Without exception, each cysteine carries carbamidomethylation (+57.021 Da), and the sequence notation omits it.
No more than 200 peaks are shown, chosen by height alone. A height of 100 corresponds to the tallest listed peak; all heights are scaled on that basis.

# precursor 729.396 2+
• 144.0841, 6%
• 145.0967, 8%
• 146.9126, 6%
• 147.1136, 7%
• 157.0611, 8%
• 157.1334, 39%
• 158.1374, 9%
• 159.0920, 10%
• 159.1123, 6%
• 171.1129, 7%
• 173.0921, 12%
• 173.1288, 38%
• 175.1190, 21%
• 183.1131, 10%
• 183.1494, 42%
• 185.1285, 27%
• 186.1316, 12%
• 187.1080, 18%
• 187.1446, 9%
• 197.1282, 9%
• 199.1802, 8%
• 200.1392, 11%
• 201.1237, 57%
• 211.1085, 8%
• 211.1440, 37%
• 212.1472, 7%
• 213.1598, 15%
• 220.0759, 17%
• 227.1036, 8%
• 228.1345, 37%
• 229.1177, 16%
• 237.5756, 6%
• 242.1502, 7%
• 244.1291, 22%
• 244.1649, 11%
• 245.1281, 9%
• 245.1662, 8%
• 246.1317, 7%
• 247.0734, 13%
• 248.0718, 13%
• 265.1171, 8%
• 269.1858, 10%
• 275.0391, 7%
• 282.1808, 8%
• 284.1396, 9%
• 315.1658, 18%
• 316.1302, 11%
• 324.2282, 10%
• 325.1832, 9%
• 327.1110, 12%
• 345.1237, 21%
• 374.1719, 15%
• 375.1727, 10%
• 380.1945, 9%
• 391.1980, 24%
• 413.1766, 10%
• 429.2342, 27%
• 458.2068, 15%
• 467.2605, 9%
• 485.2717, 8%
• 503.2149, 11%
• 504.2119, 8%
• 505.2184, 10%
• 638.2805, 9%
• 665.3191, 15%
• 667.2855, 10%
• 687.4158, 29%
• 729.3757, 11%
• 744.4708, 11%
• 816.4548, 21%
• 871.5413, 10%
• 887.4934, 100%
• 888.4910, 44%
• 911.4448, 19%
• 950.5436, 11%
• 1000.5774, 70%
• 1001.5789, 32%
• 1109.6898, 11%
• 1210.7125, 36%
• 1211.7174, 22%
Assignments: 175.1190 [y1], 220.0759 [a2], 248.0718 [b2], 324.2282 [internal PLI], 327.1110 [b3-H2O], 345.1237 [b3], 458.2068 [b4], 687.4158 [y6], 816.4548 [y7], 887.4934 [y8], 888.4910 [y8 13C], 1000.5774 [y9], 1001.5789 [y9 13C], 1210.7125 [y11], 1211.7174 [y11 13C]
Candidates, best first:
#1 CSPLIAELNTALR (confidence 90%)
Modifications: only the fixed ones; Calculated monoisotopic mass: 1456.7708 Da; Backbone bonds with an ion: 7 of 12; Species: Madurella mycetomatis; Order not fixed by the main ion series: C1-S2, L8-L12

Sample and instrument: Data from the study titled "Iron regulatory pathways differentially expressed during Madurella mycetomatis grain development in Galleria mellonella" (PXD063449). organism=Madurella mycetomatis. Proteins were cut into peptides with trypsin. Instrument: Q Exactive, HCD.